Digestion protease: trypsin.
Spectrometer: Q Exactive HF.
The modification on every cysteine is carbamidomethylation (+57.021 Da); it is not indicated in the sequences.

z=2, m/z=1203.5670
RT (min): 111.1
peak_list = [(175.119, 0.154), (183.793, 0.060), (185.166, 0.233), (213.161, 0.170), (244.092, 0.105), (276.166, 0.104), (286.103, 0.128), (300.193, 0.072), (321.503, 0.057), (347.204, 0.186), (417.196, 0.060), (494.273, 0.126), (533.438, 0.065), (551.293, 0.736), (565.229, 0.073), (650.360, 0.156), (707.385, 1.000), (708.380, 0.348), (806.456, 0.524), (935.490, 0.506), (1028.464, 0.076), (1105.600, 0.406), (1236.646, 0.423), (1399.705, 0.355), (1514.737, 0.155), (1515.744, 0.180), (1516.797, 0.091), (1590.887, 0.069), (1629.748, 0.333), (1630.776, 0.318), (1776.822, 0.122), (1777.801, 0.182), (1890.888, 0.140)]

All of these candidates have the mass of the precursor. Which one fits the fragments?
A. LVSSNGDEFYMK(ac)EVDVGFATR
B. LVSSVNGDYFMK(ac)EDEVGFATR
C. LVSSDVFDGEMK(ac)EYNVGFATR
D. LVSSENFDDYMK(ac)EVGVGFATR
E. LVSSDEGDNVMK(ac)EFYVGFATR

It is D, LVSSENFDDYMK(ac)EVGVGFATR. In terms of matched b and y ions, the counts are 8 for A, 8 for B, 8 for C, 18 for D and 8 for E.

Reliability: near certain
Fragment annotation: y1 at 175.12 | y2 at 276.17 | y3 at 347.20 | y4 at 494.27 | y5 at 551.29 | y6 at 650.36 | y7 at 707.39 | y8 at 806.46 | y9 at 935.49 | y10 at 1105.60 | y11 at 1236.65 | y12 at 1399.71 | y13 at 1514.74 | y14 at 1629.75 | y15 at 1776.82 | y16 at 1890.89 | b2 at 213.16 | b3 at 300.19 | a2 at 185.17 | internal EN at 244.09 | y13 M+1 at 1515.74